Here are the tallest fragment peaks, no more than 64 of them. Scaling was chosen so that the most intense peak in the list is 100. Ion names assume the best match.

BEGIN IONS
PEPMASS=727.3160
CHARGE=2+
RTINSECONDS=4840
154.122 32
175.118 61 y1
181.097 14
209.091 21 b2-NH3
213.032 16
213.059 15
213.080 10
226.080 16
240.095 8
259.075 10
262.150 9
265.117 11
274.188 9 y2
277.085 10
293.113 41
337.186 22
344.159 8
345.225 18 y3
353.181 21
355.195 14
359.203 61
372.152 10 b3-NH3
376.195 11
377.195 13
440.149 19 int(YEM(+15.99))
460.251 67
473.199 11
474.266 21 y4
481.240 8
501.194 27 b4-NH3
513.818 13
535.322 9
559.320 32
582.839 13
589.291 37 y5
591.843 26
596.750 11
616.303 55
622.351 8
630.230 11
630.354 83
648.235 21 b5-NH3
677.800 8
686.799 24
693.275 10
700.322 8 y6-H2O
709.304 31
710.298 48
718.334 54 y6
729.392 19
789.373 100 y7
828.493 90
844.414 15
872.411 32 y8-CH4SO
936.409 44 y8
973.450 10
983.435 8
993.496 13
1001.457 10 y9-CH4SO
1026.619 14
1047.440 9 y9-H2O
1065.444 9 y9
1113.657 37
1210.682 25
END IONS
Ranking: {"QPYEM(+15.99)AEDEAVR": "99%"}
Mods: oxidation on M5; Molecular formula: C60H92N16O24S; Theoretical neutral mass: 1452.6191 Da; Precursor mass error: -1.1 ppm; Bonds covered: 9 of 11; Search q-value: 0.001; Precursor neutral mass: 1452.617 Da

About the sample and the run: The sample derives from Chlamydomonas reinhardtii. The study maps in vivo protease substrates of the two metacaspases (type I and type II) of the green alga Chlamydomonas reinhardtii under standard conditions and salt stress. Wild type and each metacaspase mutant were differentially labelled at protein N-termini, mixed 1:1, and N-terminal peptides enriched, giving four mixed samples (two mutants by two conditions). Recorded for this sample: material: cells; extract: N-terminal peptides enriched by strong cation exchange; mix: wild type (light label) and metacaspase mutant (heavy label). Peptides were produced with trypsin as the protease. Precursors were fragmented using HCD; instrument: Q Exactive HF.